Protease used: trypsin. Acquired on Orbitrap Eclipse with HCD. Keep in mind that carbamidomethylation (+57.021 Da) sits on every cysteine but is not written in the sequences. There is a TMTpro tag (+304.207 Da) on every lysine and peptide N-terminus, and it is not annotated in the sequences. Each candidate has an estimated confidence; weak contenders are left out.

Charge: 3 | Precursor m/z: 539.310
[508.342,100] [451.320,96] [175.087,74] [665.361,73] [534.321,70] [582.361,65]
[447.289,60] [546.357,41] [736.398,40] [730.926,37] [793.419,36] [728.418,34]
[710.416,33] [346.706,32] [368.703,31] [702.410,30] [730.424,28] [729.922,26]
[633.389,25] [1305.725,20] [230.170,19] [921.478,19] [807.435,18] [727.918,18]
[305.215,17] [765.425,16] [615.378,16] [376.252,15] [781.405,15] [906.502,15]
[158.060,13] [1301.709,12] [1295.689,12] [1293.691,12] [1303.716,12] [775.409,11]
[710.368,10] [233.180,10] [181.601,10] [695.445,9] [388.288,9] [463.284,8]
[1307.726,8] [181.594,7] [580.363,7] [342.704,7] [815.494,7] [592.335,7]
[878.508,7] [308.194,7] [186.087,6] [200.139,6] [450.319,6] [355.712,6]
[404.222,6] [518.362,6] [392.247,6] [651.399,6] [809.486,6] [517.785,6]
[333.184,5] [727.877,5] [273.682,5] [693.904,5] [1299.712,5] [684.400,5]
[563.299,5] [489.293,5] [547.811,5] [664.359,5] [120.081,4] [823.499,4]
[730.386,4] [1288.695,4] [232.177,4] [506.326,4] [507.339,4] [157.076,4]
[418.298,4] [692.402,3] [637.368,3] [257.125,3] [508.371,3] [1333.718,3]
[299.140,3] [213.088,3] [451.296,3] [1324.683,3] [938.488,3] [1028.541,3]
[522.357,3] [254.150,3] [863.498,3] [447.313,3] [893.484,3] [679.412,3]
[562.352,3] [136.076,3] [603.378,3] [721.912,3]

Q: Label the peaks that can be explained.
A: 451.320 = y1; 582.361 = y2; 695.445 = y3; 809.486 = y4; 392.247 = b1; 463.284 = b2; 534.321 = b3; 665.361 = b4; 736.398 = b5; 807.435 = b6; 921.478 = b7; 863.498 = y5-NH3; 506.326 = a3; 637.368 = a4; 893.484 = a7; 257.125 = int AAN; 305.215 = whole tag

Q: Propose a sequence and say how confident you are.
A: SAAMAANLMK (0.99)

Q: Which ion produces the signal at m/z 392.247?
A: The peak at m/z 392.247 is b1: the first residue (S), charge 1+.

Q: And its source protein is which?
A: 15-hydroxyprostaglandin dehydrogenase [NAD(+)] (Hpgd, Q8VCC1), residues 164 to 173.

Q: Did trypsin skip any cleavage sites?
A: None present.